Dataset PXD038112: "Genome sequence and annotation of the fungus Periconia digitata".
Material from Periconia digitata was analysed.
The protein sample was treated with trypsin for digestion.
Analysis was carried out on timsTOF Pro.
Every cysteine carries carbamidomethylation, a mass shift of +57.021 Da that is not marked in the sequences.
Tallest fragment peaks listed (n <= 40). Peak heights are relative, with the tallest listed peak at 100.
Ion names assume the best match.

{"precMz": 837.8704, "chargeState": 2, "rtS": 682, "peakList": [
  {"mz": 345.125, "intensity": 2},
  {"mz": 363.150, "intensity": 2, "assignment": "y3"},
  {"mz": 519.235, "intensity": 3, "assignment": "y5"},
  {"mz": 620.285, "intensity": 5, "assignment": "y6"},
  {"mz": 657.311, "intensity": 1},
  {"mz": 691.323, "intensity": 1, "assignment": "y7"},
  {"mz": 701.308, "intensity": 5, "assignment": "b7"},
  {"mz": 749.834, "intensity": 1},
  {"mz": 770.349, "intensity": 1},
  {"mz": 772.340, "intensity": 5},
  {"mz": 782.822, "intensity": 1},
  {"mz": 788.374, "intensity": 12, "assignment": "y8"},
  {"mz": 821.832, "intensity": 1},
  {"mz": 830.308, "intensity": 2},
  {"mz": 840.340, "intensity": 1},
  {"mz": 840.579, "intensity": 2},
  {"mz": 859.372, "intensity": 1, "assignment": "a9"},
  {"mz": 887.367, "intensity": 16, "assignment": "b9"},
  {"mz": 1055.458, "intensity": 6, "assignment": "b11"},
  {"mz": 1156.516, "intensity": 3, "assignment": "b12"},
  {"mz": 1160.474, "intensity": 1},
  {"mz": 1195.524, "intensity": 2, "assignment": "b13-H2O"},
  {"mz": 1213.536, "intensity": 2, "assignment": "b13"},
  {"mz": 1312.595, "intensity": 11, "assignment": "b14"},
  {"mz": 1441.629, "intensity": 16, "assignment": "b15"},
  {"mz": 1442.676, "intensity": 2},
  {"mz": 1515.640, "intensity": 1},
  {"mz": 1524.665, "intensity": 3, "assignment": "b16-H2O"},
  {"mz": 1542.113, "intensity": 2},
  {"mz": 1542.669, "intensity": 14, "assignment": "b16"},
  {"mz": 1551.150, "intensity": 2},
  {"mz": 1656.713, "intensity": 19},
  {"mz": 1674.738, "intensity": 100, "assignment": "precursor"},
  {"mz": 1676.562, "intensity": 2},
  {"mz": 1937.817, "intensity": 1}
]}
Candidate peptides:
1. KGEEAGEGEPATGVETN [0.99]
PTMs: none | Chemical formula: C67H107N19O31 | Cleavages seen: 9 of 16 | Protein: Actin-like ATPase domain-containing protein (PDIGIT_LOCUS13122, A0A9W4US38) | Position in protein: 405-421 | Species: Periconia digitata | Termini: one end was not made by the enzyme | Order not fixed by the main ion series: K1-E7, G8-E9